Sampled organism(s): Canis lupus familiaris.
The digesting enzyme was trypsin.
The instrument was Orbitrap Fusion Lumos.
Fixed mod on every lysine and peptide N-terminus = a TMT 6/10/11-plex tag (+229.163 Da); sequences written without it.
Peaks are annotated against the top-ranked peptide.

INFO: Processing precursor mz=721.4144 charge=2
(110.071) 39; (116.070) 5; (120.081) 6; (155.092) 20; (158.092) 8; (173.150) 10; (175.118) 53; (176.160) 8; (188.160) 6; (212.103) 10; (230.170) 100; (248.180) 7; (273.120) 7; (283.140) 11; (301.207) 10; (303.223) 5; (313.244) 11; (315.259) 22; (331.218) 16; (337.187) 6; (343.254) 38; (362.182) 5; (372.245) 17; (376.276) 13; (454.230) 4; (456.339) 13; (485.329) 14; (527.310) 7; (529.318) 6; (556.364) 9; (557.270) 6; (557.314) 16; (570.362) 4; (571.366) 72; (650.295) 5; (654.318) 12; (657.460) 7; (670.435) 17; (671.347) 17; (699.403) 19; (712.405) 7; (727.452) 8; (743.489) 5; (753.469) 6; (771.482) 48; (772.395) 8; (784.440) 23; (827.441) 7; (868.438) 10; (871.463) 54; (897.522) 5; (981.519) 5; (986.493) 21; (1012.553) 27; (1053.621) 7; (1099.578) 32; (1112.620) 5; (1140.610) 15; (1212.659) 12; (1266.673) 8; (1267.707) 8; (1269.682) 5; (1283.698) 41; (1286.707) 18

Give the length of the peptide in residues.
Peptide length = 11 residues.

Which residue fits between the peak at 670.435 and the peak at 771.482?
The distance between the peaks is 101.047, which fits the residue mass of threonine (T), 101.048.

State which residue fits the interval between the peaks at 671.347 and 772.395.
The peaks are 101.048 apart, matching threonine (T) with residue mass 101.048.

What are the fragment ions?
{"y1": 175.118, "y6": 671.347, "y7": 772.395, "y8": 871.463, "y9": 986.493, "y10": 1099.578, "b1": 343.254, "b2": 456.339, "b3": 571.366, "b4": 670.435, "b5": 771.482, "b8": 1053.621, "b10": 1267.707, "y1-NH3": 158.092, "y2-NH3": 273.120, "y5-NH3": 557.270, "y6-NH3": 654.318, "b5-H2O": 753.469, "a1": 315.259, "a5": 743.489, "precursor-H2O^2": 712.405, "int. PN": 212.103, "int. PNA": 283.140, "cleaved tag": 230.170}

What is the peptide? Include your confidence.
LLDVTPNAVDR
Match confidence: near certain

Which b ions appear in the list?
b1, b2, b3, b4, b5, b8 and b10.

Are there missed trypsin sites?
No site was missed.

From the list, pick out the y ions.
y1, y6, y7, y8, y9 and y10.